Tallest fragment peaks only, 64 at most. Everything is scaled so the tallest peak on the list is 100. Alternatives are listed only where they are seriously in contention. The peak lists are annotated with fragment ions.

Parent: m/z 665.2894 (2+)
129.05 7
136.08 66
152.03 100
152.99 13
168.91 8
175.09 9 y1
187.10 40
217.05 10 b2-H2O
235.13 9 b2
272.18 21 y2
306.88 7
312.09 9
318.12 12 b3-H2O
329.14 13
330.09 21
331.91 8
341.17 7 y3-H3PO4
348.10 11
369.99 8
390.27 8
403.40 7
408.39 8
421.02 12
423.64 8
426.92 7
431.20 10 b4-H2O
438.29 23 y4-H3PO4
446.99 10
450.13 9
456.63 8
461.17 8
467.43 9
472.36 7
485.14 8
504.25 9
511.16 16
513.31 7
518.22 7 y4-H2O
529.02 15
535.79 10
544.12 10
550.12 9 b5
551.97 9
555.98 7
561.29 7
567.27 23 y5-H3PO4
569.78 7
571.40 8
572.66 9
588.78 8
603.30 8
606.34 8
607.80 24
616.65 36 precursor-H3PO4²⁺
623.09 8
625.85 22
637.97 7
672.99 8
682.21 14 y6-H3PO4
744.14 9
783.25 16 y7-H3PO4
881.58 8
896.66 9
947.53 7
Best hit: FSTLTDEPS[Phospho]PR
Confidence: 0.99
Modified residues: phosphorylation on S9
Elemental formula: C54H85N14O23P
Monoisotopic mass: 1328.5650 Da
Precursor mass error: -0.5 ppm
Intensity explained: 24%
Bond coverage: 4 of 10
Protein match: GTPase-activating protein and VPS9 domain-containing protein 1 (Gapvd1, Q6PAR5)
Organism: Mus musculus
Observed mass: 1328.564 Da

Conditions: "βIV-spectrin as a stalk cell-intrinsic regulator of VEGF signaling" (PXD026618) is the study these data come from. The biological source of the sample is Mus musculus. Experimental condition: material: endothelial cells; extract: phosphopeptide enrichment, Fe-NTA. Measurements were performed with Orbitrap Fusion Lumos as the instrument. Expect fragment mass errors of up to 0.5 m/z.